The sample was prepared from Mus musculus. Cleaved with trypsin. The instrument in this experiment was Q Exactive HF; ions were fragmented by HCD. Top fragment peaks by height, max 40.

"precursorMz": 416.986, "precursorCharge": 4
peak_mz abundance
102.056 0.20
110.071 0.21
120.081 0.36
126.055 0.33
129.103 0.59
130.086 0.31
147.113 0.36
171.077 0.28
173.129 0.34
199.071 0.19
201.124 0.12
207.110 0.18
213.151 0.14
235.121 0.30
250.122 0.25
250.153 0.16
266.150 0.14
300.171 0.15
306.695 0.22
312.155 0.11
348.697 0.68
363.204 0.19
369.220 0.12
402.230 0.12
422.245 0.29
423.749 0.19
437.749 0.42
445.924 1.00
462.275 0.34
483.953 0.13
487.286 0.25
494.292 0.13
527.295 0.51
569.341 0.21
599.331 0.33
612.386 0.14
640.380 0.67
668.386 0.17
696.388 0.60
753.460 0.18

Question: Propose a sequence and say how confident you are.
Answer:
#1 ESLADRALLPHVLCK | 99%

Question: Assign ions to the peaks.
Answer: a1+ at 102.056, imm(H) at 110.071, y1-H2O+ at 129.103, y1-NH3+ at 130.086, y1+ at 147.113, internal SL-CO at 173.129, b2-H2O+ at 199.071, internal SL at 201.124, internal PH at 235.121, y2+ at 250.122, y5++ at 300.171, b3-H2O+ at 312.155, y6++ at 348.697, y3+ at 363.204, y11+++ at 422.245, y12+++ at 445.924, y4+ at 462.275, y5+ at 599.331, y12++ at 668.386, y6+ at 696.388

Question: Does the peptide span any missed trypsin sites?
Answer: 1 skipped, after R6.

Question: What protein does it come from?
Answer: Heterogeneous nuclear ribonucleoprotein U-like protein 2 (Hnrnpul2, Q00PI9), residues 390 to 404.